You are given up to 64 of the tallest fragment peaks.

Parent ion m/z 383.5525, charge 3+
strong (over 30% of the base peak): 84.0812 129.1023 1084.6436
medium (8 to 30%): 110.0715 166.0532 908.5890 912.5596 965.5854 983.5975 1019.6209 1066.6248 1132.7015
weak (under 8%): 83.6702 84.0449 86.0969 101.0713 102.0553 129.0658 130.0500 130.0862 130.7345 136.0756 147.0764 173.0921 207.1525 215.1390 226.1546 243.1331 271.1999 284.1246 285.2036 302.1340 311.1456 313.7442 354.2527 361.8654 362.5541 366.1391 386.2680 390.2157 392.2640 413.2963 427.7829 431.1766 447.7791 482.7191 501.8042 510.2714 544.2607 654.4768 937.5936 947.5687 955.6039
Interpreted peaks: 166.0532 -> y1 +M[+15.9949] | 285.2036 -> b2 +RK | 413.2963 -> b3 +K | 207.1525 -> b3^2 | 271.1999 -> b4^2 +K | 654.4768 -> b5 +I | 392.2640 -> b6^2 +E | 912.5596 -> b7 +E | 983.5975 -> b8 +A | 173.0921 -> y2-64 | 302.1340 -> y3-64 | 431.1766 -> y4-64 | 544.2607 -> y5-64 | 447.7791 -> b7-18^2 | 965.5854 -> b8-18 | 955.6039 -> a8 | 84.0449 -> imm E-18 | 84.0812 -> imm K-17 | 86.0969 -> imm L/I | 102.0553 -> imm E
Top candidate: RKKKIEEAM[+15.9949] 99%
PTMs: oxidation on M9 | Formula: C48H89N15O15S | Calculated monoisotopic mass: 1147.6383 Da | Precursor error: -2.3 ppm | Matched intensity: 35% | Cleavages seen: 7 of 8 | Protein match: Splicing factor 3B subunit 2 (SF3B2, Q13435) | Neutral mass: 1147.636 Da

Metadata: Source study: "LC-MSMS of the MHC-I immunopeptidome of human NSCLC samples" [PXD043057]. Sample from Homo sapiens. Sample details: material: lung tumor tissue; clinical group: non-small cell lung carcinoma; extract: MHC class I immunoprecipitation (W6/32), eluted peptides. No protease was used to prepare these peptides. Instrument: orbitrap.